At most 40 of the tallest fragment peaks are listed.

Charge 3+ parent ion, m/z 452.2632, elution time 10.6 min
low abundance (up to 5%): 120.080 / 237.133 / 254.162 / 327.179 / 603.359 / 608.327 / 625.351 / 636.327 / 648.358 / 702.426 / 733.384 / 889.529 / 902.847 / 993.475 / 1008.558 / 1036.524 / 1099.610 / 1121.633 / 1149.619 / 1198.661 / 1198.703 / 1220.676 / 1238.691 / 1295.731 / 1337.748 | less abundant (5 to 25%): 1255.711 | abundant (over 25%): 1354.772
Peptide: RPGRGEPRFIAV - 90%
Mods: none
Error: +3.6 ppm
Share of listed intensity explained: 78%
Backbone bonds with an ion: 3 of 11
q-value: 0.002
Measured neutral mass: 1353.768 Da
Order not fixed by the main ion series: G3-E6, P7-V12
Annotated peaks: 120.080 (imm F); 237.133 (b2-17); 254.162 (b2); 327.179 (b6^2); 636.327 (b6-17); 702.426 (y6); 733.384 (b7-17); 1036.524 (b9-17); 1149.619 (b10-17); 1198.661 (y11); 1220.676 (b11-17); 1354.772 (p)

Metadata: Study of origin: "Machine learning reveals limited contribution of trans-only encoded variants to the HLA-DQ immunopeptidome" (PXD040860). The sample analysed here came from Homo sapiens. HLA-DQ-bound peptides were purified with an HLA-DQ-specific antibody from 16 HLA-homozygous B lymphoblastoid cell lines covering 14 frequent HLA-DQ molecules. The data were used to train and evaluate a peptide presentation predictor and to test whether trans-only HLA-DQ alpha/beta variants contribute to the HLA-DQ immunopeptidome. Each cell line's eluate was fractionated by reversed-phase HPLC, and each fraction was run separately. Sample details: run type: fraction series; strain: IHW09090; material: HLA-homozygous B lymphoblastoid cells; medium: RPMI with 15% fetal bovine serum and sodium pyruvate; extract: HLA-DQ-bound peptides (SPVL3 antibody affinity eluate); fraction: RP-HPLC fraction 19. Was there a digestion step? No, the peptides were measured without protease treatment. Measurements were performed with TripleTOF 5600 as the instrument.